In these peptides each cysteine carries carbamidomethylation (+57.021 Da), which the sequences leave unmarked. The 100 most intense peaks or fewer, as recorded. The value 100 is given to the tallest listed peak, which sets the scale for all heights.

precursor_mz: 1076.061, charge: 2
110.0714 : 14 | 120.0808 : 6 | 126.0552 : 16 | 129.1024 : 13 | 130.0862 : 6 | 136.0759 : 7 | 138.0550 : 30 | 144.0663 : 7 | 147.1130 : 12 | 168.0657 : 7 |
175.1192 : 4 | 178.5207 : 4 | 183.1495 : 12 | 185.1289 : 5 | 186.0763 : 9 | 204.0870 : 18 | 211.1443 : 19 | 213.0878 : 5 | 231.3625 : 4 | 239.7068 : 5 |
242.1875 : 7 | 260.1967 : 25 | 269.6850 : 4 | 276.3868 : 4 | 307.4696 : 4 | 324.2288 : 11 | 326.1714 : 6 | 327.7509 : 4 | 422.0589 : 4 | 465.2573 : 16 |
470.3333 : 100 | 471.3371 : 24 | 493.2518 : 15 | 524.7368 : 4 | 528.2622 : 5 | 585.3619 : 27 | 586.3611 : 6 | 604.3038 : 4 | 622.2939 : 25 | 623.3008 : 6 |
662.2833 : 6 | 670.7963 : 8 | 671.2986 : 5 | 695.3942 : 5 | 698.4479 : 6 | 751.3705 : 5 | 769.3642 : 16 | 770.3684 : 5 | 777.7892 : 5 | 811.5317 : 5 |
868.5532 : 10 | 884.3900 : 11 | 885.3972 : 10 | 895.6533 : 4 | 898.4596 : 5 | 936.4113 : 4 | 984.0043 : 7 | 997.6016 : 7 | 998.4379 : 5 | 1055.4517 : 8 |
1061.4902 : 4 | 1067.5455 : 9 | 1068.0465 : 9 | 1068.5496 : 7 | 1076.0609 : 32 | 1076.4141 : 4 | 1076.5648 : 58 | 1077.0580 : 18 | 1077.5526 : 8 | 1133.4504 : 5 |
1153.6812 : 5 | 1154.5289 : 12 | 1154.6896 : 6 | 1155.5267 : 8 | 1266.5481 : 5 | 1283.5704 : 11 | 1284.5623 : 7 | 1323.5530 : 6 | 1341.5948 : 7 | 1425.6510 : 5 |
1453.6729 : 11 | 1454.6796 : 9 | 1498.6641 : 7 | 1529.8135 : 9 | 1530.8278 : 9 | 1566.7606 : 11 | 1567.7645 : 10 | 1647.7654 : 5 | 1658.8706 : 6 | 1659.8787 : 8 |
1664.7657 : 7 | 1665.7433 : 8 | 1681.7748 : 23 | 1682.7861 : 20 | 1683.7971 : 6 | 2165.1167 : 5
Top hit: ALGNHEFDNGVEGLIDPLLK (almost certain)
Modified residues: none
Calculated mass: 2150.1008 Da
Share of listed intensity explained: 78%
Cleavages seen: 16 of 19
Organism: Bos taurus
Observed mass: 2150.107 Da
Cleavage: one end was not made by the enzyme
Residues the ladder does not order: A1-L2, G3-N4, P17-L18
Annotation:
470.3333	y4
1076.5648	parent^2 13C
1076.0609	parent^2
585.3619	y5
622.2939	b6
260.1967	y2
471.3371	y4 13C
1681.7748	b16
1682.7861	b16 13C
211.1443	internal PL
1077.0580	parent^2 13C2
769.3642	b7
465.2573	a5
493.2518	b5
110.0714	Imm-H
129.1024	y1-H2O
1154.5289	b11
183.1495	internal PL-CO
147.1130	y1
1566.7606	b15
1453.6729	b14
1283.5704	b12
324.2288	internal PLL
884.3900	b8
885.3972	b8 13C
868.5532	y8
1567.7645	b15 13C
1067.5455	parent-NH3^2
1529.8135	y14
1530.8278	y14 13C
1454.6796	b14 13C
1068.0465	parent-NH3^2 13C
1077.5526	parent^2 13C3
1659.8787	y15 13C
1155.5267	b11 13C
1055.4517	b10
670.7963	b13^2
1664.7657	b16-NH3
1068.5496	parent-NH3^2 13C2
997.6016	y9
242.1875	y2-H2O
984.0043	y18^2
586.3611	y5 13C
1323.5530	b13-NH3
1154.6896	y11 13C
1658.8706	y15
120.0808	Imm-F
698.4479	y6
1683.7971	b16 13C2
326.1714	internal IDP
130.0862	y1-NH3
662.2833	b13-NH3^2
623.3008	b6 13C
671.2986	b13^2 13C
185.1289	b2
770.3684	b7 13C
213.0878	internal DP
998.4379	b9
1153.6812	y11
811.5317	y7
1266.5481	b12-NH3
898.4596	y16^2

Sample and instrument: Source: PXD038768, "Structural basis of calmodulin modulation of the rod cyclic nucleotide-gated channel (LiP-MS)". Species sampled: Bos taurus. Conditions of this sample: material: rod outer segment membranes. The digesting enzyme was trypsin. Spectra were acquired by HCD fragmentation; the instrument was Orbitrap Exploris 480.